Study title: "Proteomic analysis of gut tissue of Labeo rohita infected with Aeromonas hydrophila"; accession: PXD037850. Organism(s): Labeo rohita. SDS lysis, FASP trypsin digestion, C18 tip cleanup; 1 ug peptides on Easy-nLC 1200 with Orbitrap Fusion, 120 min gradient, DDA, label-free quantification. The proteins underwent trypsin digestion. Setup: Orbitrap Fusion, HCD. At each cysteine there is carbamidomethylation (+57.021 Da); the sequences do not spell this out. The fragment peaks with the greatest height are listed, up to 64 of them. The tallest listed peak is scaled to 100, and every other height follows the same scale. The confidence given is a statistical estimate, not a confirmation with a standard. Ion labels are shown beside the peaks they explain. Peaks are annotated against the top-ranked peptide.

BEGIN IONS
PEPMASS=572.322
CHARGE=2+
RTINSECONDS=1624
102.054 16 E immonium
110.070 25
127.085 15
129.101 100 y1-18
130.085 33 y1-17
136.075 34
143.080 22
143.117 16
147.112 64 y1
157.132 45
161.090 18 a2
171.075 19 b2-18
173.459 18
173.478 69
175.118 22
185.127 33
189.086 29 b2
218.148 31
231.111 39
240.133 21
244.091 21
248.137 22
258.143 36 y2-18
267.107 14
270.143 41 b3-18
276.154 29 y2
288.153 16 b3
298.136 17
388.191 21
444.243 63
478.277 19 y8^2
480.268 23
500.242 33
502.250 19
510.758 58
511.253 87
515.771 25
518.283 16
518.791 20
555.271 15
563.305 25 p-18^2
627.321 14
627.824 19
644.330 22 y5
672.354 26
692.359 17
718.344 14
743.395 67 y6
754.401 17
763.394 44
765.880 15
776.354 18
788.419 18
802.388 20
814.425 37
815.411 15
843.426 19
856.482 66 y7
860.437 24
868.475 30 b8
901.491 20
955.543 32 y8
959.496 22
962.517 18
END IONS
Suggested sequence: STVIVRPDEK, 99%
PTMs: none; Molecular formula: C49H86N14O17; Calculated monoisotopic mass: 1142.6295 Da; Explained intensity: 35%; Cleavages seen: 6 of 9; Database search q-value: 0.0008; Neutral mass: 1142.629 Da
Further peaks fit a co-eluting peptide: EKKEESAVAAVEPAEK [z=3] - y4 at 444.243; y6 at 672.354; b7 at 802.388; y8 at 814.425